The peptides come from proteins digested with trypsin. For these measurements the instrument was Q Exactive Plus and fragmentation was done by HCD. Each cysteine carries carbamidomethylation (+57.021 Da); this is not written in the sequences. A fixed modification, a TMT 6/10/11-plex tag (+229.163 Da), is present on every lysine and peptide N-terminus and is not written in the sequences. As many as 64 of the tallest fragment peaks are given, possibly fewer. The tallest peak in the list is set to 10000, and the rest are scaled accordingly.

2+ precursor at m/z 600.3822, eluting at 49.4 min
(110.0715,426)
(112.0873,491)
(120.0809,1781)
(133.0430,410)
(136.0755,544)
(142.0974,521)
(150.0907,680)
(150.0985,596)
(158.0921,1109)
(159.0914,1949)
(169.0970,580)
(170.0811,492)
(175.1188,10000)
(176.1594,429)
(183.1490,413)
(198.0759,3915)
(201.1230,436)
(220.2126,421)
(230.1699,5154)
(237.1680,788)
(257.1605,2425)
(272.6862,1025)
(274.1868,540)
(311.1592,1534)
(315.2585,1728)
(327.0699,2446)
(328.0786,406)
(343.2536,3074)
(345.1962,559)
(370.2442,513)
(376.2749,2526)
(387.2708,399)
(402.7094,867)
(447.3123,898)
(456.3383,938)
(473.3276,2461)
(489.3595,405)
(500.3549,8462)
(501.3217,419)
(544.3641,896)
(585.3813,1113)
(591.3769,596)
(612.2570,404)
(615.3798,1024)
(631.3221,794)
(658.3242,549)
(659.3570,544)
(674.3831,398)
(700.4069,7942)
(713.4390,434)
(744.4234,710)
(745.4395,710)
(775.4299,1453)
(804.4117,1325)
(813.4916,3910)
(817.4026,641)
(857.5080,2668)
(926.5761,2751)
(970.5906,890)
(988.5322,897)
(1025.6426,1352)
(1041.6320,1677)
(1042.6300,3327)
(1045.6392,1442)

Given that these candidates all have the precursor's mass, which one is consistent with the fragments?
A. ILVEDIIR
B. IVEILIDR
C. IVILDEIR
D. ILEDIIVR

ILEDIIVR, choice D. The counts of b and y ions that match are 6 for A, 4 for B, 4 for C and 14 for D.

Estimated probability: 99%
Ions assigned:
175.1188: y1
274.1868: y2
387.2708: y3
500.3549: y4
615.3798: y5
744.4234: y6
857.5080: y7
343.2536: b1
456.3383: b2
585.3813: b3
700.4069: b4
813.4916: b5
926.5761: b6
1025.6426: b7
158.0921: y1-NH3
257.1605: y2-NH3
370.2442: y3-NH3
315.2585: a1
591.3769: parent-H2O²⁺
112.0873: immonium R-NH3
230.1699: cleaved tag